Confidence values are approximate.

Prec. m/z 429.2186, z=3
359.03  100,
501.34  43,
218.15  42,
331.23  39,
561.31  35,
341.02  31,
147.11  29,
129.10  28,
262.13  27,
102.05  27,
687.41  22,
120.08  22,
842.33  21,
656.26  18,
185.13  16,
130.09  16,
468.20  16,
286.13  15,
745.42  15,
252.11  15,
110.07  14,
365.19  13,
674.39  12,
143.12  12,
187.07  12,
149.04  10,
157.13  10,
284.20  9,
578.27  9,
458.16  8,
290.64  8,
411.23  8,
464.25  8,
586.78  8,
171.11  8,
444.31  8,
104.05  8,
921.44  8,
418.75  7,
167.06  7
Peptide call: LNHCMGEGLLAK, very high
Theoretical neutral mass: 1284.6319 Da
Precursor mass error: +1.6 ppm
Explained intensity: 59%
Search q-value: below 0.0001
Species: Akkermansia muciniphila
Precursor neutral mass: 1284.634 Da
Residues whose order the peaks leave open: N2-H3
Interpreted peaks:
ion	m/z
y5	501.34
y2	218.15
y3	331.23
y1	147.11
y1-H2O	129.10
Imm-E	102.05
y7	687.41
b8	842.33
b6	656.26
internal LA	185.13
y1-NH3	130.09
b4	468.20
internal NH	252.11
Imm-H	110.07
b3	365.19
internal GL-CO	143.12
internal GE	187.07
internal LA-CO	157.13
internal GLL	284.20
y11-NH3 2+	578.27
y11 2+	586.78
internal GL	171.11
y4	444.31
Imm-M	104.05
y9	921.44

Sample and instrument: Derived from Akkermansia muciniphila ATCC BAA-835. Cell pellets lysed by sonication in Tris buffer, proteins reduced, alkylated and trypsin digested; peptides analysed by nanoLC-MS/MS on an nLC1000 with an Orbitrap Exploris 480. Conditions of this sample: strain: MucT (ATCC BAA-835); material: cells; medium: basal medium; treatment: vehicle control; time: 12 h. Proteins were digested with trypsin. Note that the data were acquired on Orbitrap Exploris 480 with HCD fragmentation.